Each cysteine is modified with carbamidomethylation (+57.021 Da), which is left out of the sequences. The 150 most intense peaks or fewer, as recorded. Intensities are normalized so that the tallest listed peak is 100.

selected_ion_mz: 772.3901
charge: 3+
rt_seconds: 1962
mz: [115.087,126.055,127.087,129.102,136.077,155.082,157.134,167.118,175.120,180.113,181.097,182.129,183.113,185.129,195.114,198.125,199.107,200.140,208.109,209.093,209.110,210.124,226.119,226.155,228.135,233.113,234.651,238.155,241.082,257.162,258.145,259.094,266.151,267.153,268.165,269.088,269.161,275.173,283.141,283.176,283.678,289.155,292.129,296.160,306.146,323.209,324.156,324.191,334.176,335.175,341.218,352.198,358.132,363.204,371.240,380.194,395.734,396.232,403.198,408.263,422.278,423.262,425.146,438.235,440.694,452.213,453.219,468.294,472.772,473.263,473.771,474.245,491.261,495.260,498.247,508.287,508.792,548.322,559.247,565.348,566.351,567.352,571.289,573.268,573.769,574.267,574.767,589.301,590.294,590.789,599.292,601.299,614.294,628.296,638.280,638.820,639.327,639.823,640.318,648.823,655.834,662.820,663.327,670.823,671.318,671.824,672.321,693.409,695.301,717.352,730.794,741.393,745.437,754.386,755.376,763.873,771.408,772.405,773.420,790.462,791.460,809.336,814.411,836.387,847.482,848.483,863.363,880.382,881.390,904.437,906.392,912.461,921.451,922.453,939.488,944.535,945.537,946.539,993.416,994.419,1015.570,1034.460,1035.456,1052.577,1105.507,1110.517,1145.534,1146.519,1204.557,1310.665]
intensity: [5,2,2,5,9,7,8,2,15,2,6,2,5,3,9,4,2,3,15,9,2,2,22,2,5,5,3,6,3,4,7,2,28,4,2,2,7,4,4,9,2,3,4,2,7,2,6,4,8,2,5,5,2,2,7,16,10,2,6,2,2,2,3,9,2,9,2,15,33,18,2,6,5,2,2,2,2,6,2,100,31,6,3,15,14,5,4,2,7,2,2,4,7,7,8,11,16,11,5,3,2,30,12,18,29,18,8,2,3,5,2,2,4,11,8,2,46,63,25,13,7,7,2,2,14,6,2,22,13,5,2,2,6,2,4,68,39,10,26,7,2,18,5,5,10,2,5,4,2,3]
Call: QPPPAPPEQADGNAPGPQPPPVR selected as M+1 75% / QPPPAPPEQADGN[+0.9840]APGPQPPPVR 5% / another sequence or form 20%
Measured neutral mass: 2314.148 Da (M+1 peak)
Fragment matches (first sequence): 127.087 (int PG-CO); 155.082 (int PG); 167.118 (int PP-CO); 175.120 (y1); 195.114 (int PP); 198.125 (a2); 208.109 (b2-H2O); 209.093 (b2-NH3); 209.110 (b2-H2O isotope); 226.119 (b2); 234.651 (y4++); 257.162 (y2-NH3); 266.151 (int PPA); 267.153 (int PPA isotope); 283.141 (int NAP); 283.176 (y5++); 283.678 (y5++ isotope); 306.146 (b3-NH3); 324.156 (int PPE); 363.204 (int PPPA); 371.240 (y3); 380.194 (int PGPQ); 395.734 (y7++); 396.232 (y7++ isotope); 403.198 (b4-NH3); 452.213 (int PPEQ); 453.219 (int PPEQ isotope); 468.294 (y4); 472.772 (y9++); 491.261 (b5); 508.287 (y10++); 508.792 (y10++ isotope); 548.322 (y5-NH3); 565.348 (y5); 566.351 (y5 isotope); 567.352 (y5 2nd isotope); 571.289 (b6-NH3); 589.301 (int PPAPPE); 638.280 (int PPEQAD); 693.409 (y6); 790.462 (y7); 791.460 (y7 isotope); 814.411 (b8); 847.482 (y8); 848.483 (y8 isotope); 912.461 (y18++); 944.535 (y9); 945.537 (y9 isotope); 946.539 (y9 2nd isotope); 1015.570 (y10); 1110.517 (b11-H2O)

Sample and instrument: Sample from Homo sapiens. Proteolytic enzyme: trypsin. Fragmented using HCD.